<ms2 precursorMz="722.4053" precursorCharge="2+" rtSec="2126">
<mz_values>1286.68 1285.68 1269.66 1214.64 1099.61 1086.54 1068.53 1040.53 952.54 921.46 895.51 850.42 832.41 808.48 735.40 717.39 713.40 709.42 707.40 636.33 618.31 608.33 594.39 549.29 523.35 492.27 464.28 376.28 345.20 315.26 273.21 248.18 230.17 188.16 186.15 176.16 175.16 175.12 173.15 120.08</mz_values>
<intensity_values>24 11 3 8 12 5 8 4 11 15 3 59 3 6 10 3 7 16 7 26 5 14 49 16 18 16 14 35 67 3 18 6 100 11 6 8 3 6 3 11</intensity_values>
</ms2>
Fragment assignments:
376.28 → y1
523.35 → y2
594.39 → y3
709.42 → y4
808.48 → y5
895.51 → y6
952.54 → y7
1099.61 → y8
345.20 → b1
492.27 → b2
549.29 → b3
636.33 → b4
735.40 → b5
850.42 → b6
921.46 → b7
1068.53 → b8
618.31 → b4-H2O
717.39 → b5-H2O
832.41 → b6-H2O
464.28 → a2
608.33 → a4
707.40 → a5
1040.53 → a8
713.40 → precursor-H2O(2+)
120.08 → immonium F
230.17 → tag ion
Best candidate: [TMT6plex]-DFGSVDAFK[TMT6plex]
Estimated probability: 99%
Calculated mass: 1442.7811 Da | Mass error: +10.3 ppm | Matched intensity: 82% | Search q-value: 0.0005 | Precursor neutral mass: 1442.796 Da

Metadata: The digest was prepared with trypsin. The experiment used HCD for fragmentation.